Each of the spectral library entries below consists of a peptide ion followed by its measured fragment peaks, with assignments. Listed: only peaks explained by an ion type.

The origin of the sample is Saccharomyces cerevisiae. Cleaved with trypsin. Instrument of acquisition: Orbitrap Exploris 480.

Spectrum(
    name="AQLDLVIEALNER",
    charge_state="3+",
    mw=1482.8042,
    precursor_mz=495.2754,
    peaks={102.055: (26, "imm E"), 157.134: (4, "int AL-CO"), 173.093: (3, "int EA-CO"), 175.118: (20, "y_1"), 183.076: (11, "b_2-NH3"), 185.129: (4, "int AL"), 200.103: (28, "b_2"), 201.088: (4, "int EA"), 201.124: (5, "int LD-CO"), 215.140: (9, "int IE-CO"), 229.118: (10, "int LD"), 242.150: (3, "int QL"), 243.134: (12, "int IE"), 244.092: (4, "int NE"), 299.172: (5, "int ALN"), 304.161: (8, "y_2"), 313.187: (8, "b_3"), 314.170: (4, "int IEA"), 328.187: (8, "int DLV"), 342.202: (16, "int LDL"), 357.176: (6, "int QLD"), 401.178: (11, "y_3-NH3"), 411.186: (4, "b_4-NH3"), 418.204: (35, "y_3"), 428.214: (20, "b_4"), 441.268: (8, "int LDLV"), 470.262: (3, "int QLDL"), 513.302: (8, "a_5"), 514.265: (5, "y_4-NH3"), 523.292: (4, "b_5-H2O"), 524.275: (4, "b_5-NH3"), 531.288: (43, "y_4"), 541.296: (23, "b_5"), 602.326: (89, "y_5"), 612.373: (4, "a_6"), 623.341: (6, "b_6-NH3"), 640.366: (22, "b_6"), 713.360: (17, "y_6-H2O"), 731.368: (100, "y_6"), 753.454: (5, "b_7"), 844.452: (41, "y_7")}
)
P(correct): 99%

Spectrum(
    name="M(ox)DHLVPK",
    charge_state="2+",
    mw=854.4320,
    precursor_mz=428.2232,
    peaks={101.108: (5, "imm K"), 110.071: (21, "imm H"), 129.102: (42, "y_1-H2O"), 130.087: (17, "y_1-NH3"), 147.113: (39, "y_1"), 226.155: (28, "y_2-H2O"), 244.165: (100, "y_2"), 251.151: (13, "int HL"), 297.194: (14, "y_5(2+)"), 336.130: (8, "b_3-CH4SO"), 343.234: (7, "y_3"), 350.218: (11, "int HLV"), 382.122: (5, "b_3-H2O"), 396.223: (26, "precursor-CH4SO(2+)"), 400.127: (40, "b_3"), 449.214: (13, "b_4-CH4SO"), 456.318: (6, "y_4"), 465.242: (6, "int DHLV"), 485.216: (29, "a_4"), 513.212: (58, "b_4"), 548.282: (24, "b_5-CH4SO"), 584.286: (14, "a_5"), 593.378: (5, "y_5"), 612.281: (59, "b_5"), 708.406: (5, "y_6")}
)
P(correct): 99%

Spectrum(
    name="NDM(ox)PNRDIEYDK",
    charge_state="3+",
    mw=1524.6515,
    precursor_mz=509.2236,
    peaks={102.055: (10, "imm E"), 129.102: (57, "y_1-H2O"), 130.086: (21, "y_1-NH3"), 136.075: (35, "imm Y"), 147.113: (46, "y_1"), 202.082: (15, "a_2"), 230.077: (13, "b_2"), 262.141: (26, "y_2"), 425.206: (21, "y_3"), 536.241: (7, "y_4-H2O"), 554.247: (16, "y_4"), 575.281: (100, "y_9(2+)"), 616.798: (18, "y_10-CH4SO(2+)"), 648.799: (10, "y_10(2+)"), 674.313: (7, "y_11-CH4SO(2+)"), 706.316: (18, "y_11(2+)"), 725.360: (17, "int PNRDIE")}
)
P(correct): 99%